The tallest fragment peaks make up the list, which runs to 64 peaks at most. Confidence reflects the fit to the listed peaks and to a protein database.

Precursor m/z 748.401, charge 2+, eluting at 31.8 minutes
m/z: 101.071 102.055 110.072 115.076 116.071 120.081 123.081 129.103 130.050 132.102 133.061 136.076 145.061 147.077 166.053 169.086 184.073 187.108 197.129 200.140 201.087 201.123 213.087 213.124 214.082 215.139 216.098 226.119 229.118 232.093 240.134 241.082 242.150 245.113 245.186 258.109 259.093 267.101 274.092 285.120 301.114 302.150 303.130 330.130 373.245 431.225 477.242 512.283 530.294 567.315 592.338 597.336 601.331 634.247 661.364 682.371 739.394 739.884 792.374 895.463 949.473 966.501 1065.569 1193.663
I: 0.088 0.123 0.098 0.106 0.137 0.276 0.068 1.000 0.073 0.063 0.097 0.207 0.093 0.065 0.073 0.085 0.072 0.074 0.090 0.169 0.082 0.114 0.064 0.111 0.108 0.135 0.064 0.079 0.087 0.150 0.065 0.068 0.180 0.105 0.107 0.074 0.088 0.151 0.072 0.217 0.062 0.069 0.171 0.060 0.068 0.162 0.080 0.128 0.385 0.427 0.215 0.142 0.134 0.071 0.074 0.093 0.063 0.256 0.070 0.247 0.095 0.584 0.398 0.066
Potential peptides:
* SGSAKVAFSAIRSTN (confidence 0.99)
Formula: C63H106N20O22; Backbone bonds with an ion: 9 of 14; Residues whose order the peaks leave open: S1-G2, F8-S9, A10-I11, R12-T14
Assignments: 120.081: immonium F, 133.061: y1, 145.061: b2, 200.140: int AK, 214.082: b3-H2O, 216.098: y2-H2O, 232.093: b3, 285.120: b4-H2O, 303.130: b4, 431.225: b5, 477.242: y4, 512.283: b6-H2O, 530.294: b6, 597.336: y11(2+), 601.331: b7, 661.364: y6, 682.371: b14(2+), 739.394: precursor-H2O(2+), 739.884: precursor-NH3(2+), 895.463: y8, 949.473: y9-NH3, 966.501: y9, 1065.569: y10, 1193.663: y11

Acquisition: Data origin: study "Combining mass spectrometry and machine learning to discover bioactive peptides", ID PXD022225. The sample analysed here came from Mus musculus. Experimental condition: material: brain; strain: C57BL/KS; genotype: Lepr db/+; health: lean control; time: age 15 weeks. Data were acquired on peptides that had not been treated with a protease. Fragmentation mode: HCD.